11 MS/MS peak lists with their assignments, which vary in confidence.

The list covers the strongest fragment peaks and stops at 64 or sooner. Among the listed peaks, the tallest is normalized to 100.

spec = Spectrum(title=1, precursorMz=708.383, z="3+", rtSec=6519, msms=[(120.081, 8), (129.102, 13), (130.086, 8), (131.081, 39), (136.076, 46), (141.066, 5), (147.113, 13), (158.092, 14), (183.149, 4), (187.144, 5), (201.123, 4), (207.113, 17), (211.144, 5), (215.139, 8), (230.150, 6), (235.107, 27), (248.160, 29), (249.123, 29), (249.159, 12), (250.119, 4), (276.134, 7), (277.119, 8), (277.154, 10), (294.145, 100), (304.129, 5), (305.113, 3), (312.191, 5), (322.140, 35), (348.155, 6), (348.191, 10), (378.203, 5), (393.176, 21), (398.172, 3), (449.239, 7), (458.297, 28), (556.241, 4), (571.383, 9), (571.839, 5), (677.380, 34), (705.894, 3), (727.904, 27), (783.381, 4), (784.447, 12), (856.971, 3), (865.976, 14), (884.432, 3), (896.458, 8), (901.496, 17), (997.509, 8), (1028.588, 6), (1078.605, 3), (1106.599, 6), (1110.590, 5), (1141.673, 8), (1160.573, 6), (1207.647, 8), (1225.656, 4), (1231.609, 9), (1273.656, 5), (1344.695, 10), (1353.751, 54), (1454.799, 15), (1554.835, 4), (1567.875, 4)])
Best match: (+57.02)-TYAYLTPDLWRDIPLTK
Posterior probability: 35%
Ions assigned:
m/z 147.113: y1
m/z 248.160: y2
m/z 458.297: y4
m/z 571.383: y5
m/z 1028.588: y8
m/z 1141.673: y9
m/z 1353.751: y11
m/z 677.380: y11²⁺
m/z 1454.799: y12
m/z 727.904: y12²⁺
m/z 1567.875: y13
m/z 784.447: y13²⁺
m/z 865.976: y14²⁺
m/z 901.496: y15²⁺
m/z 322.140: b2
m/z 393.176: b3
m/z 556.241: b4
m/z 129.102: y1-H2O
m/z 130.086: y1-NH3
m/z 230.150: y2-H2O
m/z 856.971: y14-H2O²⁺
m/z 304.129: b2-H2O
m/z 131.081: a1
m/z 294.145: a2
m/z 183.149: internal IP-CO
m/z 187.144: internal LT-CO
m/z 207.113: internal YA-CO
m/z 211.144: internal IP
m/z 215.139: internal LT
m/z 235.107: internal YA
m/z 249.159: internal YL-CO
m/z 277.154: internal YL
m/z 312.191: internal LTP
m/z 348.191: internal AYL
m/z 378.203: internal YLT
m/z 398.172: internal YAY
m/z 449.239: internal AYLT
m/z 783.381: internal PDLWRD
m/z 136.076: Imm-Y

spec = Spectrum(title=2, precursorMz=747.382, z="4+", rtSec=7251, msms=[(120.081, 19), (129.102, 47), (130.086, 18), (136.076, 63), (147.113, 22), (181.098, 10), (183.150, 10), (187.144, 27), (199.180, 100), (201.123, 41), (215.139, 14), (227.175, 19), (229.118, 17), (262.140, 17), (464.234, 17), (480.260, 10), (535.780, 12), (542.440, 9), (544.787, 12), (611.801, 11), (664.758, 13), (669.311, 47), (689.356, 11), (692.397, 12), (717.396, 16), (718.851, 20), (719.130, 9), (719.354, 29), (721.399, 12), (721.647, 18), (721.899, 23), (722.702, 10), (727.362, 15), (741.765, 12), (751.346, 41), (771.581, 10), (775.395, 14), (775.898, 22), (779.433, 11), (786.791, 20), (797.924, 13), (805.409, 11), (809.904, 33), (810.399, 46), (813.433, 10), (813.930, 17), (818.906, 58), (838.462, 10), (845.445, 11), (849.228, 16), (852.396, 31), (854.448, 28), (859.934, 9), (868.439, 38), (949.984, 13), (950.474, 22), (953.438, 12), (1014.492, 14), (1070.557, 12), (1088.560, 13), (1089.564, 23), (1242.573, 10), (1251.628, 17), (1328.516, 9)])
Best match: DDRYFARLGQDVLSVYET(-18.01)PSFGLLDK
Posterior probability: 35%
Ions assigned:
m/z 147.113: y1
m/z 262.140: y2
m/z 692.397: y6
m/z 779.433: y7
m/z 480.260: y9²⁺
m/z 1088.560: y10
m/z 544.787: y10²⁺
m/z 1251.628: y11
m/z 719.354: y13²⁺
m/z 775.898: y14²⁺
m/z 611.801: b10²⁺
m/z 669.311: b11²⁺
m/z 718.851: b12²⁺
m/z 775.395: b13²⁺
m/z 818.906: b14²⁺
m/z 868.439: b15²⁺
m/z 949.984: b16²⁺
m/z 1014.492: b17²⁺
m/z 129.102: y1-H2O
m/z 130.086: y1-NH3
m/z 1070.557: y10-H2O
m/z 535.780: y10-H2O²⁺
m/z 809.904: b14-H2O²⁺
m/z 810.399: b14-NH3²⁺
m/z 859.934: b15-NH3²⁺
m/z 181.098: internal T(-18.01)P
m/z 199.180: internal LL-CO
m/z 201.123: internal LS
m/z 227.175: internal LL
m/z 229.118: internal LD
m/z 120.081: Imm-F
m/z 136.076: Imm-Y

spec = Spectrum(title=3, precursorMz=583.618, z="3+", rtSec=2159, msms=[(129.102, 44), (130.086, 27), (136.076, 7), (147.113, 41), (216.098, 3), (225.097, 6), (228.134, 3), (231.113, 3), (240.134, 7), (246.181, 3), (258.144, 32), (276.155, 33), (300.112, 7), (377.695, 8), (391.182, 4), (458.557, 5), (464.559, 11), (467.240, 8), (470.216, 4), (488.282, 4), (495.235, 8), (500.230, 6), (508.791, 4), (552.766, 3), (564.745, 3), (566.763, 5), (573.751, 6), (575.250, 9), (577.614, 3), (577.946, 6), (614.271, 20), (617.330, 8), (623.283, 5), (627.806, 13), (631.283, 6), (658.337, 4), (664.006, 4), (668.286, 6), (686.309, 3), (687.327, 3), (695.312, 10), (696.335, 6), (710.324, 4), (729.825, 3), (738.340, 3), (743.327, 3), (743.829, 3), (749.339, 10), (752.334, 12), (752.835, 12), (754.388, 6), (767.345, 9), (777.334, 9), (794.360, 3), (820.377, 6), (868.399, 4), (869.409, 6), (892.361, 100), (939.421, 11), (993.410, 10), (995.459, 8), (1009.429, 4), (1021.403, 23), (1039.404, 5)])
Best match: (-18.01)-EFVHSQGLDHEQNVK
Posterior probability: 70%
Ions assigned:
m/z 147.113: y1
m/z 246.181: y2
m/z 488.282: y4
m/z 617.330: y5
m/z 754.388: y6
m/z 377.695: y6²⁺
m/z 869.409: y7
m/z 627.806: y11²⁺
m/z 696.335: y12²⁺
m/z 464.559: y12³⁺
m/z 495.235: b4
m/z 710.324: b6
m/z 767.345: b7
m/z 995.459: b9
m/z 566.763: b10²⁺
m/z 631.283: b11²⁺
m/z 695.312: b12²⁺
m/z 752.334: b13²⁺
m/z 129.102: y1-H2O
m/z 130.086: y1-NH3
m/z 687.327: y12-H2O²⁺
m/z 749.339: b7-H2O
m/z 686.309: b12-H2O²⁺
m/z 743.327: b13-H2O²⁺
m/z 231.113: a2
m/z 467.240: a4
m/z 577.614: precursor-H2O³⁺
m/z 577.946: precursor-NH3³⁺
m/z 743.829: b13-H2O²⁺ 13C
m/z 752.835: b13²⁺ 13C

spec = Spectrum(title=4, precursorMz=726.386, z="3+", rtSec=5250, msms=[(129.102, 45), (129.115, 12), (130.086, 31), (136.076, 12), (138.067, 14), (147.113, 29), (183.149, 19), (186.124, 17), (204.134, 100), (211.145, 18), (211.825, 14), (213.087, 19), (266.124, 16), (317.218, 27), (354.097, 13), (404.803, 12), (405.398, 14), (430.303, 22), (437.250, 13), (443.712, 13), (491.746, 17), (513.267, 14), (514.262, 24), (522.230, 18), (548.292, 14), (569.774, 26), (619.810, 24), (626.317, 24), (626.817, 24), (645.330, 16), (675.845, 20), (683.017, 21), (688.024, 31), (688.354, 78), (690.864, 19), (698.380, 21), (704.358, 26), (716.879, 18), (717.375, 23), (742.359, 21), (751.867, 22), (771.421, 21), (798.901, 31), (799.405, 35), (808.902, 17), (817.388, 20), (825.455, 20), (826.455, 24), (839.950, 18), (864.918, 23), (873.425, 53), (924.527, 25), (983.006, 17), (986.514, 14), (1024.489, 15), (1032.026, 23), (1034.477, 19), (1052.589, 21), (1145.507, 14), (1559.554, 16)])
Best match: LPDTAHHTLHQVYTMLLGK with an M+2 precursor
Posterior probability: 99%
Modified residues: none
Calculated monoisotopic mass: 2174.1306 Da
Protein match: ubiquitinyl hydrolase 1 (LOC113498786, A0A7E5W283)
Ions assigned:
m/z 147.113: y1
m/z 204.134: y2
m/z 317.218: y3
m/z 430.303: y4
m/z 825.455: y7
m/z 924.527: y8
m/z 1052.589: y9
m/z 983.006: y17²⁺
m/z 688.024: y18³⁺
m/z 211.145: b2
m/z 873.425: b8
m/z 986.514: b9
m/z 626.317: b11²⁺
m/z 675.845: b12²⁺
m/z 129.102: y1-H2O
m/z 130.086: y1-NH3
m/z 186.124: y2-H2O
m/z 798.901: b14-H2O²⁺
m/z 799.405: b14-NH3²⁺
m/z 864.918: b15-NH3²⁺
m/z 183.149: a2
m/z 522.230: internal PDTAH
m/z 136.076: Imm-Y
m/z 626.817: b11²⁺ 13C
m/z 688.354: y18³⁺ 13C
m/z 826.455: y7 13C

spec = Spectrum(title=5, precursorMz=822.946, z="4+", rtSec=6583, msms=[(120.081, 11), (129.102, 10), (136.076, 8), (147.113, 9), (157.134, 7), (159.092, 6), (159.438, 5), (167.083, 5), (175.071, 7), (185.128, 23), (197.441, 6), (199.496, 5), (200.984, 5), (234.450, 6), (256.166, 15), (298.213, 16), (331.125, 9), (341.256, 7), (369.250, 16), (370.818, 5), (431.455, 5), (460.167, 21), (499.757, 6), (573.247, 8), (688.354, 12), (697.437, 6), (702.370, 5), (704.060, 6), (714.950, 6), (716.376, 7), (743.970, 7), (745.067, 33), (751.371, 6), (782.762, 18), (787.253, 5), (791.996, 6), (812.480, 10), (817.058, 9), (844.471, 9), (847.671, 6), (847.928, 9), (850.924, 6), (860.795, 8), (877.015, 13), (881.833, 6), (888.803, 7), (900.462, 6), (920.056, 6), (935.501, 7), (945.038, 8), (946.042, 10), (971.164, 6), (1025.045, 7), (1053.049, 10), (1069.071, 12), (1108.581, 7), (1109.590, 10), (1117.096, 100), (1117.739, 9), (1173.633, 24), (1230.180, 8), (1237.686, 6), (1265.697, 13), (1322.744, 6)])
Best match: DSQELAIAILPSC(+57.02)HQPLVWALERRAWVK with an M+2 precursor
Posterior probability: 90%
Modified residues: carbamidomethylation on C13
Calculated monoisotopic mass: 3285.7445 Da
Protein match: EIF-2-alpha kinase activator GCN1 (LOC113504678, A0A7E5WRW0)
Ions assigned:
m/z 147.113: y1
m/z 812.480: y13²⁺
m/z 945.038: y15²⁺
m/z 1025.045: y16²⁺
m/z 1117.096: y18²⁺
m/z 745.067: y18³⁺
m/z 1173.633: y19²⁺
m/z 782.762: y19³⁺
m/z 1230.180: y20²⁺
m/z 1265.697: y21²⁺
m/z 881.833: y22³⁺
m/z 331.125: b3
m/z 460.167: b4
m/z 573.247: b5
m/z 129.102: y1-H2O
m/z 1108.581: y18-NH3²⁺
m/z 175.071: a2
m/z 157.134: internal LA-CO
m/z 185.128: internal LA
m/z 256.166: internal AIA
m/z 298.213: internal LAI
m/z 369.250: internal LAIA
m/z 159.092: Imm-W

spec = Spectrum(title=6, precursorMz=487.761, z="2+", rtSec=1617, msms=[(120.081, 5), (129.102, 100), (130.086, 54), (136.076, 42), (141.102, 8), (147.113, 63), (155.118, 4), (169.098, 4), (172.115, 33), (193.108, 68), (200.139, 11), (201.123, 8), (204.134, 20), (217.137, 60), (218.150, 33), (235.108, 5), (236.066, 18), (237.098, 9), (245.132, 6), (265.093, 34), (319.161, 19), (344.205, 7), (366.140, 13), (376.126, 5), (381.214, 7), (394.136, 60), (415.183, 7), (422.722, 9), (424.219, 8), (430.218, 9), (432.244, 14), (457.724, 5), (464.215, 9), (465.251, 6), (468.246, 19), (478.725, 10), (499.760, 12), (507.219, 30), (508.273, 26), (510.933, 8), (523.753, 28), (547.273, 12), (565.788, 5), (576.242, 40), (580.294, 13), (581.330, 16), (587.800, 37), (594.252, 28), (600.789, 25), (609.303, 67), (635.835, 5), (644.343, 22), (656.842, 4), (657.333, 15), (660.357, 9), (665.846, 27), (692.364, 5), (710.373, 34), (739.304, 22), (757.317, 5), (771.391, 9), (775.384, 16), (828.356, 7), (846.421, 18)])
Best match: KADIDLD(+57.02)K
Posterior probability: 75%
Ions assigned:
m/z 147.113: y1
m/z 319.161: y2
m/z 432.244: y3
m/z 547.273: y4
m/z 660.357: y5
m/z 775.384: y6
m/z 846.421: y7
m/z 200.139: b2
m/z 129.102: y1-H2O
m/z 130.086: y1-NH3

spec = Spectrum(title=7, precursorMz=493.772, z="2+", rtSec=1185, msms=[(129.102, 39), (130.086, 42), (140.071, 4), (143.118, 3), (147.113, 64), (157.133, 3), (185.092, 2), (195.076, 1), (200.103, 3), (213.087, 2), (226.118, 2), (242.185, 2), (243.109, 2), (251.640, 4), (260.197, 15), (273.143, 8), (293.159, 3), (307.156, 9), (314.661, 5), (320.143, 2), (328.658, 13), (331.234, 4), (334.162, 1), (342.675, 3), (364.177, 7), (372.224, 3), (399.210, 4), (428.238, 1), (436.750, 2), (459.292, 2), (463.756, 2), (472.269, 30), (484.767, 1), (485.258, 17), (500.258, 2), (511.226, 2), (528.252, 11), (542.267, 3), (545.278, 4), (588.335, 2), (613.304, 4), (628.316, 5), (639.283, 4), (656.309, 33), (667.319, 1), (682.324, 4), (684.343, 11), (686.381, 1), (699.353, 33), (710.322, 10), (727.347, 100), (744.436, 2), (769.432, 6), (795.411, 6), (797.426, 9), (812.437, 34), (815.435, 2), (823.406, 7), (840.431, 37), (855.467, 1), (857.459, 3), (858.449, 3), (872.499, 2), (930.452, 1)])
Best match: (+43.01)-AQREQAIK
Posterior probability: 90%
Modified residues: carbamylation on the N-terminus
Calculated monoisotopic mass: 985.5305 Da
Protein match: Large ribosomal subunit protein eL24 (LOC113500785, A0A7E5WBC6)
Ions assigned:
m/z 147.113: y1
m/z 260.197: y2
m/z 331.234: y3
m/z 459.292: y4
m/z 588.335: y5
m/z 744.436: y6
m/z 872.499: y7
m/z 436.750: y7²⁺
m/z 243.109: b2
m/z 399.210: b3
m/z 528.252: b4
m/z 656.309: b5
m/z 328.658: b5²⁺
m/z 727.347: b6
m/z 364.177: b6²⁺
m/z 840.431: b7
m/z 129.102: y1-H2O
m/z 130.086: y1-NH3
m/z 242.185: y2-H2O
m/z 855.467: y7-NH3
m/z 428.238: y7-NH3²⁺
m/z 511.226: b4-NH3
m/z 639.283: b5-NH3
m/z 320.143: b5-NH3²⁺
m/z 710.322: b6-NH3
m/z 823.406: b7-NH3
m/z 500.258: a4
m/z 628.316: a5
m/z 699.353: a6
m/z 812.437: a7
m/z 484.767: precursor-H2O²⁺
m/z 485.258: precursor-NH3²⁺
m/z 200.103: internal QA
m/z 542.267: internal QREQ

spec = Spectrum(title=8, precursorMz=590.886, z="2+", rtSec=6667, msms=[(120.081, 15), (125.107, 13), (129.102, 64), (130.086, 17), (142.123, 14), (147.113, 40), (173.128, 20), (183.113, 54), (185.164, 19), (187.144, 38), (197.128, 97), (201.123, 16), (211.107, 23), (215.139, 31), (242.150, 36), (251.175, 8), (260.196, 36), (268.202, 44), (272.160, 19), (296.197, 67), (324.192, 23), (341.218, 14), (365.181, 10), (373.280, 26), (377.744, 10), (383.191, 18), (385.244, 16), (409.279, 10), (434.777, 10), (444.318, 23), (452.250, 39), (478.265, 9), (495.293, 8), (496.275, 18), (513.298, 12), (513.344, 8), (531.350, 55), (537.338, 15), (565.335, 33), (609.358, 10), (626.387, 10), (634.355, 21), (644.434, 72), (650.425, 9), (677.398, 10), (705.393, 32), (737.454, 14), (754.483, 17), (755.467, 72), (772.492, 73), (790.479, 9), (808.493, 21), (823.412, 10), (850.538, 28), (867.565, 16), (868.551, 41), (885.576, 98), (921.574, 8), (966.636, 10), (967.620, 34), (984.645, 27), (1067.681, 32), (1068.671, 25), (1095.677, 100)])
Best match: IT(-18.01)VLQLSALLK
Posterior probability: 80%
Ions assigned:
m/z 147.113: y1
m/z 260.196: y2
m/z 373.280: y3
m/z 444.318: y4
m/z 531.350: y5
m/z 644.434: y6
m/z 772.492: y7
m/z 885.576: y8
m/z 984.645: y9
m/z 1067.681: y10
m/z 197.128: b2
m/z 296.197: b3
m/z 409.279: b4
m/z 537.338: b5
m/z 650.425: b6
m/z 737.454: b7
m/z 808.493: b8
m/z 921.574: b9
m/z 129.102: y1-H2O
m/z 130.086: y1-NH3
m/z 513.344: y5-H2O
m/z 754.483: y7-H2O
m/z 755.467: y7-NH3
m/z 377.744: y7-H2O²⁺
m/z 867.565: y8-H2O
m/z 868.551: y8-NH3
m/z 434.777: y8-NH3²⁺
m/z 966.636: y9-H2O
m/z 967.620: y9-NH3
m/z 790.479: b8-H2O
m/z 268.202: a3
m/z 173.128: internal LS-CO
m/z 183.113: internal T(-18.01)V
m/z 201.123: internal LS
m/z 242.150: internal LQ
m/z 272.160: internal LSA
m/z 341.218: internal VLQ
m/z 385.244: internal LSAL

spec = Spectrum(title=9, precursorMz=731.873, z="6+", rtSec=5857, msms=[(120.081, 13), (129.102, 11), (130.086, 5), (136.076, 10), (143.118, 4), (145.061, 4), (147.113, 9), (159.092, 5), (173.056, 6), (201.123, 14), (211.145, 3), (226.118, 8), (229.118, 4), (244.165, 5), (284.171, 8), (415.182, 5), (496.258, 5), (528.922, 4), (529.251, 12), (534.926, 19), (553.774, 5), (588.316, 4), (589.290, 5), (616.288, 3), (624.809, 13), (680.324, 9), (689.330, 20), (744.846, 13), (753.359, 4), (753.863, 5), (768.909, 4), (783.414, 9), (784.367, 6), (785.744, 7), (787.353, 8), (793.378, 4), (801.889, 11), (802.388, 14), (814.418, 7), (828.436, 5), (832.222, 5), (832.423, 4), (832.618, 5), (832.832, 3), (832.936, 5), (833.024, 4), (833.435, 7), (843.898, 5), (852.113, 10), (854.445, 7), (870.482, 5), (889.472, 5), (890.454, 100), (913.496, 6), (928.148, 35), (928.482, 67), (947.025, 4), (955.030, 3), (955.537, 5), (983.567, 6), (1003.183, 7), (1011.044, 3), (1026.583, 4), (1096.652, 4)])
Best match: DIPRIFQLLYAGEGEARRPGDQADLPQEAADHAGNTVQHK with an M+2 precursor
Posterior probability: 90%
Modified residues: none
Calculated monoisotopic mass: 4383.1745 Da
Protein match: Rho-associated protein kinase let-502 (LOC113493196, A0A7E5VF05)
Ions assigned:
m/z 147.113: y1
m/z 284.171: y2
m/z 783.414: y7
m/z 854.445: y8
m/z 496.258: y9²⁺
m/z 553.774: y10²⁺
m/z 589.290: y11²⁺
m/z 624.809: y12²⁺
m/z 689.330: y13²⁺
m/z 753.359: y14²⁺
m/z 801.889: y15²⁺
m/z 534.926: y15³⁺
m/z 229.118: b2
m/z 870.482: b7
m/z 983.567: b8
m/z 1096.652: b9
m/z 785.744: b21³⁺
m/z 828.436: b22³⁺
m/z 852.113: b23³⁺
m/z 890.454: b24³⁺
m/z 928.148: b25³⁺
m/z 1003.183: b27³⁺
m/z 129.102: y1-H2O
m/z 130.086: y1-NH3
m/z 680.324: y13-H2O²⁺
m/z 744.846: y14-NH3²⁺
m/z 793.378: y15-NH3²⁺
m/z 201.123: a2
m/z 145.061: internal GD-CO
m/z 173.056: internal GD
m/z 211.145: internal IP
m/z 226.118: internal PQ
m/z 120.081: Imm-F
m/z 136.076: Imm-Y
m/z 753.863: y14²⁺ 13C
m/z 802.388: y15²⁺ 13C
m/z 928.482: b25³⁺ 13C

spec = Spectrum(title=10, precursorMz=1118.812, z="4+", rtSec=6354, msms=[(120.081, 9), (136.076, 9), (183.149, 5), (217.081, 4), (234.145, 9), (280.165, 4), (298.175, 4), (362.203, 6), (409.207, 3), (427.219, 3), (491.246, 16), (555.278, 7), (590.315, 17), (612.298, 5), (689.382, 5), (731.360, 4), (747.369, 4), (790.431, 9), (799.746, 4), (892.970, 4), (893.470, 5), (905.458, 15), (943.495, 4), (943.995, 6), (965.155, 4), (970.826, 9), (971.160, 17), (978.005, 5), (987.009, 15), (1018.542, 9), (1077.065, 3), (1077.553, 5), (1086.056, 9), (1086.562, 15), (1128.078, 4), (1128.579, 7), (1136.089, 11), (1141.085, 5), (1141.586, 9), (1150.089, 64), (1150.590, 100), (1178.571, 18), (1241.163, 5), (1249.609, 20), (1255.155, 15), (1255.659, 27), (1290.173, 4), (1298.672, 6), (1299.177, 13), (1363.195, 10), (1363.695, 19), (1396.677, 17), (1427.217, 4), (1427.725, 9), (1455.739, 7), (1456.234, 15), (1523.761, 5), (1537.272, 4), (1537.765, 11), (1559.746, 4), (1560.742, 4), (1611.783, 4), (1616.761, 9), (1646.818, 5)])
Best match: EC(+57.02)SAAIRSIESTRPLLTSPTQPLSEQGYFAC(+57.02)LDTVVEQSK with an M+3 precursor
Posterior probability: 98%
Modified residues: carbamidomethylation on C2 and carbamidomethylation on C31
Calculated monoisotopic mass: 4468.1890 Da
Protein match: Talin-1 isoform X1 (LOC113499982, A0A7E5W6Y1)
Ions assigned:
m/z 234.145: y2
m/z 362.203: y3
m/z 491.246: y4
m/z 590.315: y5
m/z 689.382: y6
m/z 790.431: y7
m/z 905.458: y8
m/z 1018.542: y9
m/z 1178.571: y10
m/z 1249.609: y11
m/z 1396.677: y12
m/z 1559.746: y13
m/z 1616.761: y14
m/z 1456.234: y26²⁺
m/z 731.360: b13²⁺
m/z 892.970: b16²⁺
m/z 943.495: b17²⁺
m/z 987.009: b18²⁺
m/z 1086.056: b20²⁺
m/z 1150.089: b21²⁺
m/z 1255.155: b23²⁺
m/z 1298.672: b24²⁺
m/z 1363.195: b25²⁺
m/z 1427.217: b26²⁺
m/z 1455.739: b27²⁺
m/z 970.826: b27³⁺
m/z 1537.272: b28²⁺
m/z 978.005: b18-H2O²⁺
m/z 1077.553: b20-NH3²⁺
m/z 1141.085: b21-H2O²⁺
m/z 1141.586: b21-NH3²⁺
m/z 217.081: internal ES
m/z 280.165: internal PLS-H2O
m/z 298.175: internal PLS
m/z 427.219: internal PLSE
m/z 555.278: internal PLSEQ
m/z 612.298: internal PLSEQG
m/z 120.081: Imm-F
m/z 136.076: Imm-Y
m/z 893.470: b16²⁺ 13C
m/z 943.995: b17²⁺ 13C
m/z 971.160: b27³⁺ 13C
m/z 1086.562: b20²⁺ 13C
m/z 1150.590: b21²⁺ 13C
m/z 1255.659: b23²⁺ 13C
m/z 1299.177: b24²⁺ 13C
m/z 1363.695: b25²⁺ 13C
m/z 1427.725: b26²⁺ 13C
m/z 1537.765: b28²⁺ 13C
m/z 1560.742: y13 13C

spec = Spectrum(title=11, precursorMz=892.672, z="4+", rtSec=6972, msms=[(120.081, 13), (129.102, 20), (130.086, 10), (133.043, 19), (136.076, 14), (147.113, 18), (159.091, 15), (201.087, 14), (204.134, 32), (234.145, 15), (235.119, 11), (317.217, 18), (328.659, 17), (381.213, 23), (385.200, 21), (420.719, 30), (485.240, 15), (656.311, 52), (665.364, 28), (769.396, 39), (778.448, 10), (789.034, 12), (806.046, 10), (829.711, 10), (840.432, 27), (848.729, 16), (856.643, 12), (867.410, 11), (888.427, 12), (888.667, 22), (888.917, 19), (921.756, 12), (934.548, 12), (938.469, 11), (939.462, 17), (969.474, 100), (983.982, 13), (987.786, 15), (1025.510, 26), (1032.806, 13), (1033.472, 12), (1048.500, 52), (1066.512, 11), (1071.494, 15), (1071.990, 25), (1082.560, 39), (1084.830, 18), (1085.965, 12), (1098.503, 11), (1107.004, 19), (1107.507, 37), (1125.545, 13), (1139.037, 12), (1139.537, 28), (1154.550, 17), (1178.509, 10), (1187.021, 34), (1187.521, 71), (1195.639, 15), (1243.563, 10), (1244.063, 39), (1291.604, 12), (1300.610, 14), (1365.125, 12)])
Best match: (+43.01)-DRNLNIAELLC(+57.02)ASC(+57.02)NRWFHESC(+57.02)IGYQLGK
Posterior probability: 60%
Ions assigned:
m/z 147.113: y1
m/z 204.134: y2
m/z 317.217: y3
m/z 665.364: y6
m/z 778.448: y7
m/z 938.469: y8
m/z 1025.510: y9
m/z 1154.550: y10
m/z 1291.604: y11
m/z 1071.494: y17²⁺
m/z 1107.004: y18²⁺
m/z 1187.021: y19²⁺
m/z 1243.563: y20²⁺
m/z 656.311: b5
m/z 328.659: b5²⁺
m/z 769.396: b6
m/z 385.200: b6²⁺
m/z 840.432: b7
m/z 420.719: b7²⁺
m/z 969.474: b8
m/z 485.240: b8²⁺
m/z 1082.560: b9
m/z 1195.639: b10
m/z 1139.037: b18²⁺
m/z 129.102: y1-H2O
m/z 130.086: y1-NH3
m/z 381.213: y7-NH3²⁺
m/z 1178.509: y19-NH3²⁺
m/z 201.087: internal AE
m/z 120.081: Imm-F
m/z 133.043: Imm-C(cam)
m/z 136.076: Imm-Y
m/z 159.091: Imm-W
m/z 1071.990: y17²⁺ 13C
m/z 1107.507: y18²⁺ 13C
m/z 1139.537: b18²⁺ 13C
m/z 1187.521: y19²⁺ 13C

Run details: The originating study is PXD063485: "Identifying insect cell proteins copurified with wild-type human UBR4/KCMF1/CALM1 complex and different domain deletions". The sample was prepared from Trichoplusia ni. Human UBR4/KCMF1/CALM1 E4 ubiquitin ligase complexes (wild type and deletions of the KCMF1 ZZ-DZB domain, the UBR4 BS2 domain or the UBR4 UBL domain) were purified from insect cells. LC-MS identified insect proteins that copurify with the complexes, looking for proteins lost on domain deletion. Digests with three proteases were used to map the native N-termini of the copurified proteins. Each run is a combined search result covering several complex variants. Sample details: strain: High Five cells; material: purified recombinant human UBR4/KCMF1/CALM1 complex with copurified insect proteins; extract: HisTrap affinity and size-exclusion purification. Digest: trypsin. Acquisition: HCD on Orbitrap Exploris 480.